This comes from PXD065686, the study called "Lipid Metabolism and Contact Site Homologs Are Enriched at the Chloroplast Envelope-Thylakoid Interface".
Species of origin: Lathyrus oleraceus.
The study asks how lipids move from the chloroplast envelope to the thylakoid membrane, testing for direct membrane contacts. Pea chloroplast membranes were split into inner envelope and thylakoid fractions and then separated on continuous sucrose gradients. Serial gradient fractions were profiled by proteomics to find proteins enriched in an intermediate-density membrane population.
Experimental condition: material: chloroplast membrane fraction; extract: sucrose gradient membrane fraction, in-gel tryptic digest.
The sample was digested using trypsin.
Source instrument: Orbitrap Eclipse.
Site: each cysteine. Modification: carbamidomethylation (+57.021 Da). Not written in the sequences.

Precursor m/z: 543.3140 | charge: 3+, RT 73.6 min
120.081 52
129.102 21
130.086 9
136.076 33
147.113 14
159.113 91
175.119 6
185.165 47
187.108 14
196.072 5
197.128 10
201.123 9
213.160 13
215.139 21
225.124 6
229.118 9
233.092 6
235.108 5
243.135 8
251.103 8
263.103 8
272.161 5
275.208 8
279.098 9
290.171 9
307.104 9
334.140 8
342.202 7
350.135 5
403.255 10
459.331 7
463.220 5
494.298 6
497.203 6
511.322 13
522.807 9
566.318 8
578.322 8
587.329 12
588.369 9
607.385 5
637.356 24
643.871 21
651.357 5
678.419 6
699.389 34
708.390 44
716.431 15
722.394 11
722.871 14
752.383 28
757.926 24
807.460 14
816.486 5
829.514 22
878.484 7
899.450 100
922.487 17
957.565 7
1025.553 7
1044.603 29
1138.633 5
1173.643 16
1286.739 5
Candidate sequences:
* IVELESQLQEALKK, probability 99%
Chemical formula: C72H126N18O24
Theoretical neutral mass: 1626.9192 Da
Mass error: +0.6 ppm
Share of listed intensity explained: 38%
Protein match: Uncharacterized protein (KIW84_074098, A0A9D4VSV0)
Residues: 944-957
Taxon: Pisum sativum
Marked peaks:
129.102  y1-H2O
130.086  y1-NH3
147.113  y1
185.165  a2
213.160  b2
275.208  y2
342.202  b3
459.331  y4
522.807  y9++
566.318  b5-H2O
578.322  y10-H2O++
587.329  y10++
588.369  y5
643.871  y11++
699.389  y12-H2O++
708.390  y12++
716.431  y6
757.926  y13++
829.514  y7
957.565  y8
1044.603  y9
1173.643  y10
1286.739  y11
Likely also present: YDEALSFLK, 2+, precursor 543.28. Ions: b2 279.098, y4 494.298, y5 607.385, y6 678.419, y7 807.460, y8 922.487